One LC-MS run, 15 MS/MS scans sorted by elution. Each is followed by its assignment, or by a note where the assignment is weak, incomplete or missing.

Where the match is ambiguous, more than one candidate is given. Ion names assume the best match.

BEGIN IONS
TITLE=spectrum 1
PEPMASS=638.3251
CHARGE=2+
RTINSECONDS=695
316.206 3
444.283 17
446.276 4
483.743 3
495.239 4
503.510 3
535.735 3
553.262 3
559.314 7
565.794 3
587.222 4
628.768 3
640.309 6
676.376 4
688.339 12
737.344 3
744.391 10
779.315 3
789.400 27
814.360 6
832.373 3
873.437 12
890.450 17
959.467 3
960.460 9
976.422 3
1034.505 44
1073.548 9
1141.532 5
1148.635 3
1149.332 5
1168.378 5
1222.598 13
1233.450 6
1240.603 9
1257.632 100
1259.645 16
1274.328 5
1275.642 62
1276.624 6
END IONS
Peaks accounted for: y4 (444.283); y5 (559.314); y7 (789.400); y8 (890.450); y10 (1034.505); b8 (832.373); y9-18 (959.467); y9-17 (960.460); b8-18 (814.360); precursor (1275.642)
Suggested sequence: QIGSTTEDPVTK
Confidence in the match: 98%
Precursor mass error: +0.2 ppm

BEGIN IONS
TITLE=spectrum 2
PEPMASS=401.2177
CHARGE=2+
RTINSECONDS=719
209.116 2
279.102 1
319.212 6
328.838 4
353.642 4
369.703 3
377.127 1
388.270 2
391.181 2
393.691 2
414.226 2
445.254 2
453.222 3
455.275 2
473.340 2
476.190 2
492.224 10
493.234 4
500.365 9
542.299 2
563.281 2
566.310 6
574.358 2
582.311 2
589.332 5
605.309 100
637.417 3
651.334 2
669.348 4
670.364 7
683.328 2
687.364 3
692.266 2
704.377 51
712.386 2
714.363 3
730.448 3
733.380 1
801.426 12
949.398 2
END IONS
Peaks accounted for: no ion series assigned
Suggested sequence: no peptide assigned

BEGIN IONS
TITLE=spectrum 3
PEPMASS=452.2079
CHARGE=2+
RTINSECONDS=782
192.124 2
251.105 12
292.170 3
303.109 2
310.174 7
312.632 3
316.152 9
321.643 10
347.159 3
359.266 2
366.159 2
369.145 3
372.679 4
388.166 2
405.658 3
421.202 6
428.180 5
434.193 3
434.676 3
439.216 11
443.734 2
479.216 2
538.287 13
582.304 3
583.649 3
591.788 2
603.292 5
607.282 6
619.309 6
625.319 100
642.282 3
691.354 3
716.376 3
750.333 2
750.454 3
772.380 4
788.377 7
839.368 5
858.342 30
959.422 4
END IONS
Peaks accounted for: y2 (310.174); y3 (439.216); y4 (538.287); y5 (625.319); y6 (788.377); y3-18 (421.202)
Suggested sequence: DYSVEYK
Confidence in the match: 95%
Precursor mass error: -1.0 ppm

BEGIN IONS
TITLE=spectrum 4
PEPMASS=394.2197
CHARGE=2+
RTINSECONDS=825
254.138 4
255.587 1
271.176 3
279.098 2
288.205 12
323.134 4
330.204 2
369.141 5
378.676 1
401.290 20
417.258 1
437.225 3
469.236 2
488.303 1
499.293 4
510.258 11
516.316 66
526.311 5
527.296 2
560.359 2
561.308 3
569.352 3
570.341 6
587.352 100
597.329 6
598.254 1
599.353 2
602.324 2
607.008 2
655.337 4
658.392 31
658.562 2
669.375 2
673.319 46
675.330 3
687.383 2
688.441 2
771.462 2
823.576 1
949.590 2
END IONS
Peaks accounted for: y2 (288.205); y3 (401.290); y4 (516.316); y5 (587.352); y6 (658.392); y2-17 (271.176); y4-17 (499.293); b4-18 (369.141)
Suggested sequence: EAADILR
Confidence in the match: 95%
Precursor mass error: +1.6 ppm

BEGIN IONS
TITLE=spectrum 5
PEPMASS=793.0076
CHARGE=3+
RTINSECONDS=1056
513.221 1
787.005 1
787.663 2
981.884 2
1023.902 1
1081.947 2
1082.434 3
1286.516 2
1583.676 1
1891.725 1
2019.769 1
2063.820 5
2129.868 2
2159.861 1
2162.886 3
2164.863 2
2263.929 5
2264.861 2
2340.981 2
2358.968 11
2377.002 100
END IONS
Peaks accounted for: no ion series assigned
Suggested sequence: not identified

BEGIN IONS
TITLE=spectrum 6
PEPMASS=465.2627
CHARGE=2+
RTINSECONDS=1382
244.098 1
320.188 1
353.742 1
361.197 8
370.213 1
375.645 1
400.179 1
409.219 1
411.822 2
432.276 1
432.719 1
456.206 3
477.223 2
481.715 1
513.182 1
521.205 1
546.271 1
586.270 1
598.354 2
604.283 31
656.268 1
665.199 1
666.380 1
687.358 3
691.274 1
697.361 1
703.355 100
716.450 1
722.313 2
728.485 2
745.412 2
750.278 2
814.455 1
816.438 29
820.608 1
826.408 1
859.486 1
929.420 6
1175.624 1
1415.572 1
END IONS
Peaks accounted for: y2 (361.197); y4 (604.283); y5 (703.355); y6 (816.438); y4-18 (586.270)
Suggested sequence: ILVQDWR
Confidence in the match: 80%

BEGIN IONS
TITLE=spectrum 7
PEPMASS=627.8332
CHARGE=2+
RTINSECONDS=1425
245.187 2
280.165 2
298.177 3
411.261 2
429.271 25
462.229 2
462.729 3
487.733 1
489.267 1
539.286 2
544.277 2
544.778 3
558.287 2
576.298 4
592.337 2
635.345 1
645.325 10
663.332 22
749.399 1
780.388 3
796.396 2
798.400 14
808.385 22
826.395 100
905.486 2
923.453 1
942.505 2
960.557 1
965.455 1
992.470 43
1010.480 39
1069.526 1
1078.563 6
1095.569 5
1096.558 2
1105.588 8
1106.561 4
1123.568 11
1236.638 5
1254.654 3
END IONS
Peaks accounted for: no ion series assigned
Suggested sequence: unidentified

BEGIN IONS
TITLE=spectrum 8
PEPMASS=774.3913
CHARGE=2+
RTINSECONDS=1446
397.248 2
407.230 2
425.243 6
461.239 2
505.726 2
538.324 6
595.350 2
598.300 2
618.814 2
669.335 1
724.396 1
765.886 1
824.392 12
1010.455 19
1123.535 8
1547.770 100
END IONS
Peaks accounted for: no ion series assigned
Suggested sequence: no peptide assigned

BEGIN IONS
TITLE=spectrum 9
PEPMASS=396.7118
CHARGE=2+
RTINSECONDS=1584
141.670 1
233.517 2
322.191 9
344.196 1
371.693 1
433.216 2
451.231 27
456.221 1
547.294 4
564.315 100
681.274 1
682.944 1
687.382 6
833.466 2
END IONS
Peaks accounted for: no ion series assigned
Suggested sequence: no peptide assigned

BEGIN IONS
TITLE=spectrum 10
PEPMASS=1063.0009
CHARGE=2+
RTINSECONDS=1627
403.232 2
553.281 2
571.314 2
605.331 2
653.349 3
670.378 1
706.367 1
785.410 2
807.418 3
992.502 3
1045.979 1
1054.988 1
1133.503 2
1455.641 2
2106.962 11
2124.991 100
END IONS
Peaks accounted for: no ion series assigned
Suggested sequence: no peptide assigned

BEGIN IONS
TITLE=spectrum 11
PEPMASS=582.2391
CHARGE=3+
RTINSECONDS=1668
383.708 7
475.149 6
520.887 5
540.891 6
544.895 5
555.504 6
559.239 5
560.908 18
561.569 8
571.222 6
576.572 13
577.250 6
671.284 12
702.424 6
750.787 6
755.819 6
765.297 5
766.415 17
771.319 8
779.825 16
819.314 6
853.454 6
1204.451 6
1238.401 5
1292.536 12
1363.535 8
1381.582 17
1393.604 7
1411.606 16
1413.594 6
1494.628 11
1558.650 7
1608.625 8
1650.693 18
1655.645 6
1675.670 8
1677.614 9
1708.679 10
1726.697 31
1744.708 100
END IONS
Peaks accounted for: no ion series assigned
Suggested sequence: no peptide assigned

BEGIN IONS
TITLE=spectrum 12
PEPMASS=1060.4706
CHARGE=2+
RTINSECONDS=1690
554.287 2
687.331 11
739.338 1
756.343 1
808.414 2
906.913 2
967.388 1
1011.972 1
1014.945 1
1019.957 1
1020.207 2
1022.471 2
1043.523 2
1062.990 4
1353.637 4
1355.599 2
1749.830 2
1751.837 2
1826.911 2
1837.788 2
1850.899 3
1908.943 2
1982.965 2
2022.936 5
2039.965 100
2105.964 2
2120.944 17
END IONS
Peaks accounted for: no ion series assigned
Suggested sequence: none found

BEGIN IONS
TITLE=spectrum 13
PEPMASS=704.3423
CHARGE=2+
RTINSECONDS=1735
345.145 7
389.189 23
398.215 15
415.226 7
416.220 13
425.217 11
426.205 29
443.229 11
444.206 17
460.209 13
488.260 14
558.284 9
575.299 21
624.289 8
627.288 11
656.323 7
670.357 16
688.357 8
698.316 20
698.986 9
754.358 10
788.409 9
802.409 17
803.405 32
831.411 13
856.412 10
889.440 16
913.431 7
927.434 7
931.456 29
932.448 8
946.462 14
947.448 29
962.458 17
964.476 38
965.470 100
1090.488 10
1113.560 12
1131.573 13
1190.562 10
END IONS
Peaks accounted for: no ion series assigned
Suggested sequence: no confident match

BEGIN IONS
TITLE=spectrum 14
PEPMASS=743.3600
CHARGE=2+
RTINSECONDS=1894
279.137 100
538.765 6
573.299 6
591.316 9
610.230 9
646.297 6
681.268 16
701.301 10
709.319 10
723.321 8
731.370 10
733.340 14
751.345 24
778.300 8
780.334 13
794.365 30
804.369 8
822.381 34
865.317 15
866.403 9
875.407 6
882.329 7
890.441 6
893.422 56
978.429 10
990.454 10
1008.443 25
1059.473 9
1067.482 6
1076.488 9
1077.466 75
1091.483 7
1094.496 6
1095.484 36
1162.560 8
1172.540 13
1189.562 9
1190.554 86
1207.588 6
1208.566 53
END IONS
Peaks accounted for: no ion series assigned
Suggested sequence: no confident match

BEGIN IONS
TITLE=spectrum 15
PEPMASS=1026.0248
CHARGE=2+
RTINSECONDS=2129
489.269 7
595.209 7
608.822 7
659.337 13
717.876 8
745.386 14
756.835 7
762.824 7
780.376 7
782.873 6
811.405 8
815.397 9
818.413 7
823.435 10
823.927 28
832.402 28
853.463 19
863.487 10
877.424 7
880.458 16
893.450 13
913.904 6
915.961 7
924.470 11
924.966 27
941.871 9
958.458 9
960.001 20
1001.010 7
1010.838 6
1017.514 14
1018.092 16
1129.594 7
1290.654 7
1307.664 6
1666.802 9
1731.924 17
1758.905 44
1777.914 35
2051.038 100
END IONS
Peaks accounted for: no ion series assigned
Suggested sequence: unassigned

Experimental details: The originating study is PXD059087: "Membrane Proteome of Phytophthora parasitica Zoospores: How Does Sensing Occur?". The sample derives from Phytophthora nicotianae. For digestion, trypsin was used. Instrument | timsTOF Pro.